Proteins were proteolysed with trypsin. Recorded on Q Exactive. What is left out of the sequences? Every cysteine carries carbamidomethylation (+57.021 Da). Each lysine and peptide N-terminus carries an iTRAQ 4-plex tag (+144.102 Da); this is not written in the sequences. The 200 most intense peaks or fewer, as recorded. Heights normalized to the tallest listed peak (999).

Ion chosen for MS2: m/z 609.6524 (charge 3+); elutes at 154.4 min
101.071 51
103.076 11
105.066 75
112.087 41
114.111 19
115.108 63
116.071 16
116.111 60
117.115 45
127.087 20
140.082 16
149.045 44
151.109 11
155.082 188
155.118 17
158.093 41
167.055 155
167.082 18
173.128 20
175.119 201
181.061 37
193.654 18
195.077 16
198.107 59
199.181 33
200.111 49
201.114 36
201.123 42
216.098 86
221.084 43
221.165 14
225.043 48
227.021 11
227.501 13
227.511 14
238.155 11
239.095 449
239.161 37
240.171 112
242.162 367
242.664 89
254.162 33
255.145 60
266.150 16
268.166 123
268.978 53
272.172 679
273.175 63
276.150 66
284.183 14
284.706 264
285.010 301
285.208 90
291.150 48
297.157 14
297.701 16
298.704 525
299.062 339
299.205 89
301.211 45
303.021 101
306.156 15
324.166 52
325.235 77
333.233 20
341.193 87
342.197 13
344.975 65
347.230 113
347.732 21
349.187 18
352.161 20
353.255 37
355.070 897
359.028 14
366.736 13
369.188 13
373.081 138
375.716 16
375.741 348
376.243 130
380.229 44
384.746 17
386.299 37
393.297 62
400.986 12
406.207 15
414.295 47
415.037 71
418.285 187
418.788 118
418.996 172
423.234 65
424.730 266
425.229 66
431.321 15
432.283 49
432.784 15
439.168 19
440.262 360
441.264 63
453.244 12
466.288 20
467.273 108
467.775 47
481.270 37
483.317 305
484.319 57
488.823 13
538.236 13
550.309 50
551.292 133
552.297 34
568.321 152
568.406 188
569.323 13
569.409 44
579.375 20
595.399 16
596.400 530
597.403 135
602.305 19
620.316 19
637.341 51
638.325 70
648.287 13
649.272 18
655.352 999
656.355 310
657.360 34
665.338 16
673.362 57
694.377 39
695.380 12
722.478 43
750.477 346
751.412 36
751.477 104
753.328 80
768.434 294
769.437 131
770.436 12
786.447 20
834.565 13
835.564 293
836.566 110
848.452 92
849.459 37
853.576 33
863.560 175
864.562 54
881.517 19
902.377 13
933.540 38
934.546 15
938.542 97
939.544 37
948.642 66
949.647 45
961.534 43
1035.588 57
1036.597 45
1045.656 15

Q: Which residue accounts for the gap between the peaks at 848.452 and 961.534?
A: For a gap of 113.082, the match is leucine or isoleucine (L/I), with residue mass 113.084.

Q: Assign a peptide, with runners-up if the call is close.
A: RLS[+79.9663]LPGLLSQVS[+79.9663]PR [0.99]

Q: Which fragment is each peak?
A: 101.071 -> Imm-Q, 112.087 -> Imm-R-NH3, 114.111 -> reporter ion, 115.108 -> reporter ion, 116.111 -> reporter ion, 117.115 -> reporter ion, 127.087 -> internal PG-CO, 151.109 -> b_1 2+, 155.082 -> internal PG, 158.093 -> y_1-NH3, 173.128 -> internal LS-CO, 175.119 -> y_1, 201.123 -> internal LS, 216.098 -> internal SQ, 242.162 -> b_3-H3PO4 2+, 242.664 -> b_3-H3PO4 2+ M+1, 254.162 -> y_2-H2O, 255.145 -> y_2-NH3, 268.166 -> internal LPG, 272.172 -> y_2, 273.175 -> y_2 M+1, 291.150 -> b_3 2+, 298.704 -> b_4-H3PO4 2+, 299.205 -> b_4-H3PO4 2+ M+1, 301.211 -> b_1, 341.193 -> y_3-H3PO4, 342.197 -> y_3-H3PO4 M+1, 347.230 -> b_5-H3PO4 2+, 347.732 -> b_5-H3PO4 2+ M+1, 375.741 -> b_6-H3PO4 2+, 376.243 -> b_6-H3PO4 2+ M+1, 386.299 -> a_2, 414.295 -> b_2, 424.730 -> b_6 2+, 425.229 -> b_6 2+ M+1, 432.283 -> b_7-H3PO4 2+, 432.784 -> b_7-H3PO4 2+ M+1, 439.168 -> y_3, 440.262 -> y_4-H3PO4, 441.264 -> y_4-H3PO4 M+1, 481.270 -> b_7 2+, 483.317 -> b_3-H3PO4, 484.319 -> b_3-H3PO4 M+1, 488.823 -> b_8-H3PO4 2+, 538.236 -> y_4, 568.321 -> y_5-H3PO4, 569.323 -> y_5-H3PO4 M+1, 596.400 -> b_4-H3PO4, 597.403 -> b_4-H3PO4 M+1, 648.287 -> y_5-H2O, 649.272 -> y_5-NH3, 655.352 -> y_6-H3PO4, 656.355 -> y_6-H3PO4 M+1, 657.360 -> y_6-H3PO4 M+2, 694.377 -> b_4, 695.380 -> b_4 M+1, 750.477 -> b_6-H3PO4, 751.477 -> b_6-H3PO4 M+1, 753.328 -> y_6, 768.434 -> y_7-H3PO4, 769.437 -> y_7-H3PO4 M+1, 770.436 -> y_7-H3PO4 M+2, 848.452 -> b_6, 849.459 -> b_6 M+1, 863.560 -> b_7-H3PO4, 864.562 -> b_7-H3PO4 M+1, 881.517 -> y_8-H3PO4, 933.540 -> a_7, 934.546 -> a_7 M+1, 938.542 -> y_9-H3PO4, 939.544 -> y_9-H3PO4 M+1, 961.534 -> b_7, 1035.588 -> y_10-H3PO4, 1036.597 -> y_10-H3PO4 M+1

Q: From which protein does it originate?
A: Alsin (Als2, Q920R0), residues 475 to 488.

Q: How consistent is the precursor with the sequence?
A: Calculated m/z: 609.6519; error: +0.8 ppm.

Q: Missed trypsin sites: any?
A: Yes, 1: after R1.